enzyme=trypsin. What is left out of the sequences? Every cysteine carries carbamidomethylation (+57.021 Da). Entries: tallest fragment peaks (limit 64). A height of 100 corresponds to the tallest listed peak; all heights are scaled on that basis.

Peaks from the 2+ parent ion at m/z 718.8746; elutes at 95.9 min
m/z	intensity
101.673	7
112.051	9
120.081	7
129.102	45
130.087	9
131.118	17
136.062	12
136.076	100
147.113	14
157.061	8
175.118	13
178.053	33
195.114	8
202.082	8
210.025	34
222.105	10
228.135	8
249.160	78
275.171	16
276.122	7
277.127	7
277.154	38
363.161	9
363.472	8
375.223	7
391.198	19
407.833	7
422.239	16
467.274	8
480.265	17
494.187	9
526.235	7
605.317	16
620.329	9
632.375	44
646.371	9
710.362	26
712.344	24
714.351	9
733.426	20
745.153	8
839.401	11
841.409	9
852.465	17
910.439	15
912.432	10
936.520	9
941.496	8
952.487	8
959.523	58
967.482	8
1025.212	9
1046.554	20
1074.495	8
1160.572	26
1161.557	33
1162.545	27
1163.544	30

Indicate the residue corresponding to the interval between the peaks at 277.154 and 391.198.
The gap is 114.044, which matches asparagine (N), residue mass 114.043.

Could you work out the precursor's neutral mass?
1435.735 Da, i.e. (m/z − 1.00728) × 2.

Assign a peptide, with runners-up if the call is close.
YLNSPETPIFQK [confident]

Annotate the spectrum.
136.076 -> imm Y; 249.160 -> a2; 959.523 -> y8; 129.102 -> y1-H2O; 632.375 -> y5; 277.154 -> b2; 710.362 -> parent-NH3++; 733.426 -> y6; 1046.554 -> y9; 391.198 -> b3; 480.265 -> y8++; 422.239 -> y3; 275.171 -> y2; 147.113 -> y1; 130.087 -> y1-NH3; 202.082 -> int(NS); 941.496 -> y8-H2O; 228.135 -> int(LN); 120.081 -> imm F

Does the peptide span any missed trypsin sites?
None present.